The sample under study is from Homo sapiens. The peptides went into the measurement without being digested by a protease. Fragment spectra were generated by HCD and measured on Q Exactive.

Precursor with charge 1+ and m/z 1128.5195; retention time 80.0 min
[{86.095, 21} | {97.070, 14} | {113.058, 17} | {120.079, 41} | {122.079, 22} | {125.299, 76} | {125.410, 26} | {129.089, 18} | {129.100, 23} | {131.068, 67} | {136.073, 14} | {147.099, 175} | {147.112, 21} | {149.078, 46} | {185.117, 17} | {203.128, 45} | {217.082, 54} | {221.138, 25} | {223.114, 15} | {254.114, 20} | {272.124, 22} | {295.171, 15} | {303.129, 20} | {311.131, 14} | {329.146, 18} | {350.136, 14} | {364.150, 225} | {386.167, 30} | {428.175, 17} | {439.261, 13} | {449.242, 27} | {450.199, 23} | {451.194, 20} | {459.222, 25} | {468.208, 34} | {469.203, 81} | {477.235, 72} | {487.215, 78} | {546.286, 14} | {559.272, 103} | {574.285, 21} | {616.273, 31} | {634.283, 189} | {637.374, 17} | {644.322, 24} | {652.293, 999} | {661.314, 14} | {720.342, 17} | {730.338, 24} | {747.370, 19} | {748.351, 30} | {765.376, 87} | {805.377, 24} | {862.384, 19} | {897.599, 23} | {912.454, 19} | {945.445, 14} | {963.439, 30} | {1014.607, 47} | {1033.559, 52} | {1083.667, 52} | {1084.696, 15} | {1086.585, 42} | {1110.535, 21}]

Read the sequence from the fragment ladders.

The precursor's neutral mass is 1127.512 Da, given m/z 1128.5195 and charge 1+.

y series, read from the C-terminus, beginning at water plus a proton (19.018):
y(n) 468.208: +449.190 = a gap that this step does not resolve
y(n) 652.293: +184.085 = a gap that could be P + S
y(n) 765.376: +113.083 = L/I
y(n) 912.454: +147.078 = F
Going from the last y ion to the whole peptide (MH+): 216.07 = a gap that could be D + T, or E + S

b series, N-terminal end first, starting from the mass of a proton (1.007):
b2 217.082: +216.075 = a gap that could be C + L/I, or D + T, or E + S
b3 364.150: +147.068 = F
b4 477.235: +113.085 = L/I
b5 574.285: +97.050 = P
b6 661.314: +87.029 = S
b7 748.351: +87.037 = S
b8 805.377: +57.026 = G
b9 862.384: +57.007 = G
b10 963.439: +101.055 = T
Last b ion to whole peptide (MH+, less water): 147.07 = F

Together the steps give <gap 216.075>FLPSSGGTF, with each open stretch written as its mass. L is written for L/I.

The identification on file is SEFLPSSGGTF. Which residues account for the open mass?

Gap 216.075 -> SE (216.075)
Peptide mass: 1127.514 Da (calculated).

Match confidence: 0.99
Fragment annotation: 468.21 (y5), 652.29 (y7), 765.38 (y8), 912.45 (y9), 217.08 (b2), 364.15 (b3), 477.24 (b4), 574.29 (b5), 661.31 (b6), 748.35 (b7), 805.38 (b8), 862.38 (b9), 963.44 (b10), 450.20 (y5-H2O), 634.28 (y7-H2O), 747.37 (y8-H2O), 730.34 (b7-H2O), 449.24 (a4), 254.11 (internal PSS-H2O), 272.12 (internal PSS), 303.13 (internal SGGT), 329.15 (internal PSSG), 386.17 (internal PSSGG), 487.22 (internal PSSGGT), 86.10 (imm. L/I), 120.08 (imm. F)